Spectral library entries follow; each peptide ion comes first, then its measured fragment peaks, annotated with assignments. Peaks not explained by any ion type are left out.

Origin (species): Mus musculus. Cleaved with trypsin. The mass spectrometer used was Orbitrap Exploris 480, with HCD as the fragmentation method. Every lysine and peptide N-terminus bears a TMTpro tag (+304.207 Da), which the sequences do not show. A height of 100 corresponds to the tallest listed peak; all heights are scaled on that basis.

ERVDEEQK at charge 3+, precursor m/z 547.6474
451.324:100.0 [y1]
402.735:68.8 [b4²⁺]
305.217:34.8 [intact tag]
579.382:34.7 [y2]
573.338:33.4 [b2-NH3]
787.434:32.7 [b4-NH3]
837.472:30.8 [y4]
434.262:27.8 [b1]
1062.548:24.2 [b6]
531.779:19.7 [b6²⁺]
562.357:19.3 [y2-NH3]
1190.610:18.9 [b7]
804.460:18.5 [b4]
How sure: 0.95